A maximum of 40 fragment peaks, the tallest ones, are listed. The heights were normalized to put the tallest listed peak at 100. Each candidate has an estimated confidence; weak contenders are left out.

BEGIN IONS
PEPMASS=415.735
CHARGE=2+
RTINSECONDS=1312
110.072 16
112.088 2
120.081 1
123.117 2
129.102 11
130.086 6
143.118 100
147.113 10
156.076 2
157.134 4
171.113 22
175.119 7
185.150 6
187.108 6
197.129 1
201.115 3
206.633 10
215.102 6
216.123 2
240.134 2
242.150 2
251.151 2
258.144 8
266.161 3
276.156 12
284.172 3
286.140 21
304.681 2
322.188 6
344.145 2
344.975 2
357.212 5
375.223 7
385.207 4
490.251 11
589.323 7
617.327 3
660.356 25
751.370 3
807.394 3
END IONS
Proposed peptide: GIAVDVEK
Confidence: 99%
Chemical formula: C36H63N9O13 | Calculated monoisotopic mass: 829.4545 Da | Explained intensity: 75% | Bonds covered: 6 of 7 | Taxon: Pyrococcus furiosus | Neutral mass: 829.455 Da | Order taken from the database: G1-I2
Assignments: y1 (147.113); y2 (276.156); y3 (375.223); y4 (490.251); y5 (589.323); y6 (660.356); b2 (171.113); b3 (242.150); y1-H2O (129.102); y1-NH3 (130.086); y2-H2O (258.144); y3-H2O (357.212); a2 (143.118); internal VD-CO (187.108); internal VD (215.102); internal AVD (286.140); internal DVE (344.145); internal AVDV (385.207)

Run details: Species: Pyrococcus furiosus. Protease for the digest: trypsin. These spectra were measured on Q Exactive HF.